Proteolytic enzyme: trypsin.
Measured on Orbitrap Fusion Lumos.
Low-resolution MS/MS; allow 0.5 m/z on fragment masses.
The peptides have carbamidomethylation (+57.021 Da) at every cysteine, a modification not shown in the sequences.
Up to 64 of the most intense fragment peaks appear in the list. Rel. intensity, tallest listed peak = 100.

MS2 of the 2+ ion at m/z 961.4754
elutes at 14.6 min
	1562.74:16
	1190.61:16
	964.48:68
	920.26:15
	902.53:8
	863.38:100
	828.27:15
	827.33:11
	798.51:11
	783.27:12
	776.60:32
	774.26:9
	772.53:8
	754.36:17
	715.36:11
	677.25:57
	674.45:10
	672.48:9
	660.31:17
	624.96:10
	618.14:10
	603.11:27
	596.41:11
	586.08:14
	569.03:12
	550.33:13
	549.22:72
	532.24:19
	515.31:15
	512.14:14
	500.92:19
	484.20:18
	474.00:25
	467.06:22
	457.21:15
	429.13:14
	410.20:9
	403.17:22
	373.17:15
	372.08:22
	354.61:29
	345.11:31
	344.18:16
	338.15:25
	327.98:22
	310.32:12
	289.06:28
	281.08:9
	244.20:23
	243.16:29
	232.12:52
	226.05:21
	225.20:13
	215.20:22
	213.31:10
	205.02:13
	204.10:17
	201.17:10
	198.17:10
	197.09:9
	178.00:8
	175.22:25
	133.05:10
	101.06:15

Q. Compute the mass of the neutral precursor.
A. 1920.936 Da = 2 × (m/z − 1.00728).

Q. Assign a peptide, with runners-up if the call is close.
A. ACQNEELITSVQGFLGR 0.99

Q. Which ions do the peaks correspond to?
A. y2 at 232.12; y3 at 345.11; y5 at 549.22; y6 at 677.25; y7 at 776.60; y8 at 863.38; y9 at 964.48; y11 at 1190.61; y14 at 1562.74; b4 at 474.00; b5 at 603.11; y5-NH3 at 532.24; b4-NH3 at 457.21; b5-NH3 at 586.08; b7-H2O at 827.33; b7-NH3 at 828.27; a2 at 204.10; y6-NH3 or y12 2+ at 660.31; y5 iso1 at 550.33